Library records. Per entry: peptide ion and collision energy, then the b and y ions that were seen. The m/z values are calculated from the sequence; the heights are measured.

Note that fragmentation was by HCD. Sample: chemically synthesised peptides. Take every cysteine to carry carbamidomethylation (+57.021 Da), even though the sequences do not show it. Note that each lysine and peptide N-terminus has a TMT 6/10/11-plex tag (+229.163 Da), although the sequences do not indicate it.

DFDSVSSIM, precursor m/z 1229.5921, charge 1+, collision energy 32
1080.54[21] <b8>
967.46[52] <b7>
880.42[42] <b6>
793.39[46] <b5>
694.32[72] <b4>
607.29[100] <b3>
492.27[12] <b2>
345.20[25] <b1>

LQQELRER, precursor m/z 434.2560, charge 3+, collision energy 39
958.51[1] <y7>
841.50[2] <b5>
830.45[2] <y6>
728.41[19] <b4>
702.39[2] <y5>
599.37[25] <b3>
563.82[12] <b7++>
499.30[12] <b6++>
479.76[21] <y7++>
471.31[51] <b2>
460.26[3] <y3>
415.73[4] <y6++>
351.70[3] <y5++>
343.25[60] <b1>
304.16[26] <y2>
287.18[100] <y4++>
230.63[3] <y3++>
175.12[73] <y1>

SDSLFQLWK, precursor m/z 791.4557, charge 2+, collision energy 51
907.47[6] <b6>
779.41[16] <b5>
675.44[3] <y3>
633.36[7] <y8++>
632.35[42] <b4>
562.36[11] <y2>
519.26[80] <b3>
432.23[100] <b2>
376.28[25] <y1>
317.20[17] <b1>

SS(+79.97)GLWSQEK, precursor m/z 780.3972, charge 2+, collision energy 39
1076.59[16] <y7>
1019.57[6] <y6>
906.49[33] <y5>
840.39[4] <b5>
720.41[78] <y4>
654.31[10] <b4>
633.38[35] <y3>
541.22[6] <b3>
505.32[51] <y2>
484.20[7] <b2>
376.28[100] <y1>
317.20[51] <b1>

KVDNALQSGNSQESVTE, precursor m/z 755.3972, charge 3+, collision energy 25
1059.07[13] <b16++>
959.01[58] <b14++>
915.49[52] <b13++>
850.97[31] <b12++>
786.94[48] <b11++>
743.42[73] <b10++>
686.40[19] <b9++>
657.89[23] <b8++>
614.38[63] <b7++>
550.35[25] <b6++>
493.81[8] <b5++>
435.21[6] <y4>
401.27[8] <b3++>
348.18[8] <y3>
249.11[100] <y2>
148.06[33] <y1>